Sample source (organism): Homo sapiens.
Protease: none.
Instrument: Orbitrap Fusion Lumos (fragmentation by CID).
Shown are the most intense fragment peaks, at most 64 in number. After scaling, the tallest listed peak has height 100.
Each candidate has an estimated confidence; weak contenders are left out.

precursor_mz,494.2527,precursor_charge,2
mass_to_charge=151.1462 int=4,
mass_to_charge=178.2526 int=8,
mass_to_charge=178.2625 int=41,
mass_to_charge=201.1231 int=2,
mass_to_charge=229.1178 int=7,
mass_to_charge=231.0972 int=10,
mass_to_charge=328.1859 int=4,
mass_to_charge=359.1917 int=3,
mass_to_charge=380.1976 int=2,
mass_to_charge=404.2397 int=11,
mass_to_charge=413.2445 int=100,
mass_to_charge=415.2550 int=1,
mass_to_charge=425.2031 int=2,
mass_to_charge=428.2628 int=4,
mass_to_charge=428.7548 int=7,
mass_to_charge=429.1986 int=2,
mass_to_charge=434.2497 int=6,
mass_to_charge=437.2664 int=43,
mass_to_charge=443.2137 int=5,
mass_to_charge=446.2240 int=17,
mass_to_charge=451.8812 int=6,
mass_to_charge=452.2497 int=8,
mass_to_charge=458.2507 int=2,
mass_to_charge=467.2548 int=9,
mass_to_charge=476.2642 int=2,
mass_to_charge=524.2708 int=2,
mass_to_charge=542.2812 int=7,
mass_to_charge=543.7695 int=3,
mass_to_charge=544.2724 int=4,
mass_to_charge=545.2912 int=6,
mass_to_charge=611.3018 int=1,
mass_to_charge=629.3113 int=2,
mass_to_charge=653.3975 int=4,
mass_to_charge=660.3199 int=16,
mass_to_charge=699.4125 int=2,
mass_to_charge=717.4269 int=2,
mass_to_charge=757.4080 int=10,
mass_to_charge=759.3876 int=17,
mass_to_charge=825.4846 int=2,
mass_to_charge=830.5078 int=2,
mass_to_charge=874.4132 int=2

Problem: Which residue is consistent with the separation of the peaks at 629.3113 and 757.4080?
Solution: Spacing 128.0967 -> lysine (K), residue mass 128.0950.

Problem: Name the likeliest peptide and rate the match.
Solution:
  IDVDVSKPD 0.99

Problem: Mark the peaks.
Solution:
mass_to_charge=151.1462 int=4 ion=?,
mass_to_charge=178.2526 int=8 ion=?,
mass_to_charge=178.2625 int=41 ion=?,
mass_to_charge=201.1231 int=2 ion=a2,
mass_to_charge=229.1178 int=7 ion=b2,
mass_to_charge=231.0972 int=10 ion=y2,
mass_to_charge=328.1859 int=4 ion=b3,
mass_to_charge=359.1917 int=3 ion=y3,
mass_to_charge=380.1976 int=2 ion=y7^2,
mass_to_charge=404.2397 int=11 ion=?,
mass_to_charge=413.2445 int=100 ion=?,
mass_to_charge=415.2550 int=1 ion=?,
mass_to_charge=425.2031 int=2 ion=b4-H2O,
mass_to_charge=428.2628 int=4 ion=?,
mass_to_charge=428.7548 int=7 ion=?,
mass_to_charge=429.1986 int=2 ion=y4-NH3,
mass_to_charge=434.2497 int=6 ion=?,
mass_to_charge=437.2664 int=43 ion=?,
mass_to_charge=443.2137 int=5 ion=b4,
mass_to_charge=446.2240 int=17 ion=y4,
mass_to_charge=451.8812 int=6 ion=?,
mass_to_charge=452.2497 int=8 ion=?,
mass_to_charge=458.2507 int=2 ion=?,
mass_to_charge=467.2548 int=9 ion=?,
mass_to_charge=476.2642 int=2 ion=?,
mass_to_charge=524.2708 int=2 ion=b5-H2O,
mass_to_charge=542.2812 int=7 ion=b5,
mass_to_charge=543.7695 int=3 ion=?,
mass_to_charge=544.2724 int=4 ion=?,
mass_to_charge=545.2912 int=6 ion=y5,
mass_to_charge=611.3018 int=1 ion=b6-H2O,
mass_to_charge=629.3113 int=2 ion=b6,
mass_to_charge=653.3975 int=4 ion=?,
mass_to_charge=660.3199 int=16 ion=y6,
mass_to_charge=699.4125 int=2 ion=?,
mass_to_charge=717.4269 int=2 ion=?,
mass_to_charge=757.4080 int=10 ion=b7,
mass_to_charge=759.3876 int=17 ion=y7,
mass_to_charge=825.4846 int=2 ion=?,
mass_to_charge=830.5078 int=2 ion=?,
mass_to_charge=874.4132 int=2 ion=y8

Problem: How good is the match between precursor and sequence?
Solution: The expected m/z is 494.2533, making the error -1.2 ppm.

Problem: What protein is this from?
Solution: Vimentin (VIM, P08670), residues 256 to 264.